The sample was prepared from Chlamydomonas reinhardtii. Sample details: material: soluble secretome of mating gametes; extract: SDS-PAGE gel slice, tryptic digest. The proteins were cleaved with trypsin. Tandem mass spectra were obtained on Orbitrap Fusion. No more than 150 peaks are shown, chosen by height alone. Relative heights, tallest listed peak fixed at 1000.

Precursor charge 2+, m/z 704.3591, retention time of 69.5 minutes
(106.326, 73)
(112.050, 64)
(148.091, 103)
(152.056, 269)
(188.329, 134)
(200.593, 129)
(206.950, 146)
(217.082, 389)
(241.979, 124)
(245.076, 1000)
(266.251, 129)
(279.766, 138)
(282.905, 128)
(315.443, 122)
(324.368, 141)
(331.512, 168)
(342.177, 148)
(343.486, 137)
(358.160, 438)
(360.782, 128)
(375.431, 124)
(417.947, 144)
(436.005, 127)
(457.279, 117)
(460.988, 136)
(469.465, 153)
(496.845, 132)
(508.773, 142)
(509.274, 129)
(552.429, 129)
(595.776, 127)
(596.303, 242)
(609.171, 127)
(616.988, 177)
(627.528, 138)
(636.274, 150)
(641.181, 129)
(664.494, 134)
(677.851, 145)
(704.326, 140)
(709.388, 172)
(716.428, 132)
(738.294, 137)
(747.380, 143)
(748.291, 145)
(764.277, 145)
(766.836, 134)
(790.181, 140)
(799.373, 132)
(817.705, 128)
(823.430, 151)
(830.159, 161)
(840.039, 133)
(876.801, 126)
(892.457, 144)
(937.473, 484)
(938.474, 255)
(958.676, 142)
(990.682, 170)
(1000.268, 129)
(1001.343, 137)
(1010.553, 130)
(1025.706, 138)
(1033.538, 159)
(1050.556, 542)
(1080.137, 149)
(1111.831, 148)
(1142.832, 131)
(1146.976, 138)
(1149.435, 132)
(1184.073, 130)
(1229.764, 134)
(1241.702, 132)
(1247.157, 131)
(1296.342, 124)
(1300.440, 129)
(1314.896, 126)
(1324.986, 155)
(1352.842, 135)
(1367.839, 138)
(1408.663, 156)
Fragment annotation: 596.303 (y5), 709.388 (y6), 823.430 (y7), 937.473 (y8), 1050.556 (y9), 245.076 (b2), 358.160 (b3), 1033.538 (y9-NH3), 217.082 (a2), 342.177 (internal-INN), 938.474 (y8 isotope)
Best hit: DEIINNINATYK
Chance of being right: 0.99
Modified residues: none | Calculated mass: 1406.7042 Da | Precursor error: -0.4 ppm | Bond coverage: 6 of 11 | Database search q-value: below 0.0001 | Species: Chlamydomonas reinhardtii